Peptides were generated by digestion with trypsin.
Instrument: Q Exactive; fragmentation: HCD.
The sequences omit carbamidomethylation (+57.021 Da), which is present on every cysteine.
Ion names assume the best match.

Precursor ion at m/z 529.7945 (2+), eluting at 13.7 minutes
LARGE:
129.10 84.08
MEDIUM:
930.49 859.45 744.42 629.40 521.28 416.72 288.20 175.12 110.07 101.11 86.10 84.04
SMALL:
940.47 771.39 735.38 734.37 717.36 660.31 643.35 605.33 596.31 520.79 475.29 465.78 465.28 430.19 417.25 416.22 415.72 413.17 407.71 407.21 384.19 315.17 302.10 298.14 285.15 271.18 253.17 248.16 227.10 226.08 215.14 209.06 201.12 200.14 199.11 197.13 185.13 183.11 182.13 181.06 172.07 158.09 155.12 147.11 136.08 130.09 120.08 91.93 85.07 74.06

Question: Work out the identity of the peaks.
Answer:
y1: 175.12
y2: 288.20
y3: 417.25
y5: 629.40
y6: 744.42
y7: 859.45
y8: 930.49
b2: 200.14
b3: 315.17
b4: 430.19
b7: 771.39
y1-NH3: 158.09
y2-NH3: 271.18
b2-H2O: 182.13
b2-NH3: 183.11
b3-NH3: 298.14
b4-NH3: 413.17
a1: 101.11
parent-H2O(2+): 520.79
parent-NH3(2+): 521.28
internal-ADD: 302.10
imm. E-H2O: 84.04
imm. K-NH3: 84.08
imm. L/I: 86.10

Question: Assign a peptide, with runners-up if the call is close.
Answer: KADDVIEIR [secure]

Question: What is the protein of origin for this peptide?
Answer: Pyruvate kinase (pyk, L7VM49, Thermoclostridium stercorarium), residues 194 to 202.